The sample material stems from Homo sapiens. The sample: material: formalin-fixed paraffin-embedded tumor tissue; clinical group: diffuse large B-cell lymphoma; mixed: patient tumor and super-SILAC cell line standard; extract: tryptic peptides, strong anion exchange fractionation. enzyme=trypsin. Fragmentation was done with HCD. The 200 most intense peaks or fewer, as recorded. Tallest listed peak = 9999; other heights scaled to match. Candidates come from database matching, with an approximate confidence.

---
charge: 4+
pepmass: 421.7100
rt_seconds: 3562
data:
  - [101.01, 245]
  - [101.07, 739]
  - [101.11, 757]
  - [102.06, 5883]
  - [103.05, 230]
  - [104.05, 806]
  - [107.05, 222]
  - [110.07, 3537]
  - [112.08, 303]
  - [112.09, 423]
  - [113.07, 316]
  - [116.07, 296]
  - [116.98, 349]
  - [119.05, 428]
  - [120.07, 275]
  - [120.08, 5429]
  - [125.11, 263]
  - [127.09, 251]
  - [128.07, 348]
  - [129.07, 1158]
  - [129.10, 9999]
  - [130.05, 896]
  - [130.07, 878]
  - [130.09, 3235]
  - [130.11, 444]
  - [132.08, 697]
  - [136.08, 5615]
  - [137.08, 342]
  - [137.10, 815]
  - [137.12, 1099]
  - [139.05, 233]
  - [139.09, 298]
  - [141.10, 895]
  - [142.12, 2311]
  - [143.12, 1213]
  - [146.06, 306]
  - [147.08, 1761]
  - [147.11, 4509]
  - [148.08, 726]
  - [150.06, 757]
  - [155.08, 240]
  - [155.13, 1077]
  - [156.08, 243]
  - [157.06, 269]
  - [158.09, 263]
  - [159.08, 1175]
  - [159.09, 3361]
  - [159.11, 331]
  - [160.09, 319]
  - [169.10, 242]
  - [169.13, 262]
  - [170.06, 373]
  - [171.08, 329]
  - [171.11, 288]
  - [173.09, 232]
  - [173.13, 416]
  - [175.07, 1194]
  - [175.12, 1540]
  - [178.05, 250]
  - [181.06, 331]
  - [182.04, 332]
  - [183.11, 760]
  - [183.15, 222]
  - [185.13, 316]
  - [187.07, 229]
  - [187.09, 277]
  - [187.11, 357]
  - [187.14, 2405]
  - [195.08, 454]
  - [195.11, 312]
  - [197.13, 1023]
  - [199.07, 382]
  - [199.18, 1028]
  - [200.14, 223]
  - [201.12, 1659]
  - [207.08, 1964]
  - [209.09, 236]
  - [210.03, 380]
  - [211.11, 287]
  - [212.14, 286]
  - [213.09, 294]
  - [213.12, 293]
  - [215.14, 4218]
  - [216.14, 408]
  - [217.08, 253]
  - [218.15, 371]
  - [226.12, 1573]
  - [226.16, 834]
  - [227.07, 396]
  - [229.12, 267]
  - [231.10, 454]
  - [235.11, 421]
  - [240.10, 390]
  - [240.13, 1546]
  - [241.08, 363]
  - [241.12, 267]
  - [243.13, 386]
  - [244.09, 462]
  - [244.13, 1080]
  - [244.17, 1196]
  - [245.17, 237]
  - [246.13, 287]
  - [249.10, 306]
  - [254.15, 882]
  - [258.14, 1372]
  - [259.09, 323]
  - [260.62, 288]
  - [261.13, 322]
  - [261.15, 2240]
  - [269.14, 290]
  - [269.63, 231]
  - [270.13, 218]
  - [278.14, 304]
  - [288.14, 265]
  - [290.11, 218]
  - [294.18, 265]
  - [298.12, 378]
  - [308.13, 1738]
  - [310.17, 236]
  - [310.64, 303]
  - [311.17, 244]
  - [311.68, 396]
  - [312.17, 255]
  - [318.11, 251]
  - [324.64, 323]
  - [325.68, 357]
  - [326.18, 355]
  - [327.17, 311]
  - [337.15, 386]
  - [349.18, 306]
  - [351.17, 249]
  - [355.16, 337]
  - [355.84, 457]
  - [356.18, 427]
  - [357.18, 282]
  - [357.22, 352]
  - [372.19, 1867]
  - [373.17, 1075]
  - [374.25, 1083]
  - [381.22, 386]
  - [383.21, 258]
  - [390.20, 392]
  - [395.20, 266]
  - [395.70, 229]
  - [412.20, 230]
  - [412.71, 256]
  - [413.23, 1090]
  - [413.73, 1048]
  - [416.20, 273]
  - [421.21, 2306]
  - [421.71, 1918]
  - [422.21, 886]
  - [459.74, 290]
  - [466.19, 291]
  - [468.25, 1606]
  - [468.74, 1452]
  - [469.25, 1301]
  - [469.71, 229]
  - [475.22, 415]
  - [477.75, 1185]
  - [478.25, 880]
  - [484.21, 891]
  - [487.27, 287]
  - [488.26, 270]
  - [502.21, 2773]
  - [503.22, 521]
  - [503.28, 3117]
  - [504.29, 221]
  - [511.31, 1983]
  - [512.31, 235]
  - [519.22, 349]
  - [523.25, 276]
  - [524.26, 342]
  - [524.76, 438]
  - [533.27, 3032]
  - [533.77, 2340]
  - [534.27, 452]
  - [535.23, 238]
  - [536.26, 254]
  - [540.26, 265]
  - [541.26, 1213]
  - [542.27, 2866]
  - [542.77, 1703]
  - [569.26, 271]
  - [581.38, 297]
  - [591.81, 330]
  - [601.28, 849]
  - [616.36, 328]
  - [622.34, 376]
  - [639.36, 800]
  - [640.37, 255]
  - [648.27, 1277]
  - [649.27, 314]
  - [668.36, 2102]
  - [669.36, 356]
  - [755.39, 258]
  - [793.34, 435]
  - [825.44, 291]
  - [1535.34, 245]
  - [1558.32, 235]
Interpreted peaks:
m/z 147.11: y1
m/z 218.15: y2
m/z 374.25: y3
m/z 511.31: y4
m/z 639.36: y5
m/z 825.44: y6
m/z 413.23: y6++
m/z 477.75: y7++
m/z 542.27: y8++
m/z 591.81: y9++
m/z 258.14: b2
m/z 373.17: b3
m/z 187.09: b3++
m/z 502.21: b4
m/z 601.28: b5
m/z 129.10: y1-H2O
m/z 130.09: y1-NH3
m/z 200.14: y2-H2O
m/z 201.12: y2-NH3
m/z 357.22: y3-NH3
m/z 622.34: y5-NH3
m/z 311.68: y5-NH3++
m/z 533.27: y8-H2O++
m/z 240.13: b2-H2O
m/z 241.12: b2-NH3
m/z 355.16: b3-H2O
m/z 484.21: b4-H2O
m/z 101.11: a1
m/z 421.71: precursor++++
m/z 101.07: Imm-Q
m/z 102.06: Imm-E
m/z 110.07: Imm-H
m/z 112.09: Imm-R-NH3
m/z 159.09: Imm-W
m/z 160.09: Imm-W isotope
m/z 312.17: y5-NH3++ isotope
m/z 413.73: y6++ isotope
m/z 478.25: y7++ isotope
m/z 503.22: b4 isotope
m/z 533.77: y8-H2O++ isotope
m/z 534.27: y8-H2O++ 2nd isotope
m/z 542.77: y8++ isotope
m/z 640.37: y5 isotope
Possible peptides:
1. KEDEVEEWQHRAK, probability 0.99
Intensity explained: 40%
From protein: Ezrin (EZR, P15311)
Protein's organism: Homo sapiens
Residues whose order the peaks leave open: K1-E2